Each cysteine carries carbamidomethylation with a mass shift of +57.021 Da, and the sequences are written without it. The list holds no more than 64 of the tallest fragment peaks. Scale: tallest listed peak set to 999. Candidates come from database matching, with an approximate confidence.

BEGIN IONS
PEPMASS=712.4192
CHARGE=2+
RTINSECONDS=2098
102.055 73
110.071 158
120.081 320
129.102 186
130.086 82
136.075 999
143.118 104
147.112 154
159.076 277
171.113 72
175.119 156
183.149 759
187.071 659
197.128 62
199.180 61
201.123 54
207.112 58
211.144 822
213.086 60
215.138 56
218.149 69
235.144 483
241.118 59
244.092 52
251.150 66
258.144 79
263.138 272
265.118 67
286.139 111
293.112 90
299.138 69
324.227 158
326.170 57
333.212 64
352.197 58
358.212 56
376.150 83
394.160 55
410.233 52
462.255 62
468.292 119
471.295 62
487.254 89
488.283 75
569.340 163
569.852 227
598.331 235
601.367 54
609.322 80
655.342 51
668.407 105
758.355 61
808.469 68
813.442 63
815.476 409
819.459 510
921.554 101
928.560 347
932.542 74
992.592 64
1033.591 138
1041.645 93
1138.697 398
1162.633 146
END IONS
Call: DAVPLIFVTHLAK
Certainty: confident
Elemental formula: C68H110N16O17
Monoisotopic mass: 1422.8235 Da
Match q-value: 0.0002
From protein: Homoserine dehydrogenase (Cthe_0290, A3DC50)
Species: Acetivibrio thermocellus
Observed mass: 1422.824 Da
Order taken from the database: D1-A2, H10-L11
Fragment ions: y1 at 147.11, y2 at 218.15, y4 at 468.29, y5 at 569.34, y6 at 668.41, y7 at 815.48, y8 at 928.56, y9 at 1041.65, y10 at 1138.70, y10++ at 569.85, b2 at 187.07, b3 at 286.14, y1-H2O at 129.10, y1-NH3 at 130.09, y2-NH3 at 201.12, a2 at 159.08, a3 at 258.14, int. PLI at 324.23, int. THL at 352.20, int. PLIF at 471.30, Imm-H at 110.07, Imm-F at 120.08
Likely interfering peptide: VYETLPLFESVK, 2+, precursor 712.89. Ions: b2 at 263.14, y3 at 333.21, y4 at 462.26, y5 at 609.32, y7 at 819.46, y8 at 932.54, y9 at 1033.59, y10 at 1162.63

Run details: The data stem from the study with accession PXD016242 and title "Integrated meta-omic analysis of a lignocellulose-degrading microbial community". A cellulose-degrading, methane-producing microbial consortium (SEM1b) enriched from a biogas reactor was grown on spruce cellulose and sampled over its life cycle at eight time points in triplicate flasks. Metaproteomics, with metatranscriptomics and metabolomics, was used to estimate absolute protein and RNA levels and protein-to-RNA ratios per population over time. Sample conditions: organism: SEM1b microbial consortium (Ruminiclostridium thermocellum, Coprothermobacter proteolyticus, Methanothermobacter thermautotrophicus and others); material: cells from culture; medium: spruce cellulose medium; time: 18 h. The sample was digested using trypsin. The instrument in this experiment was Q Exactive; ions were fragmented by HCD.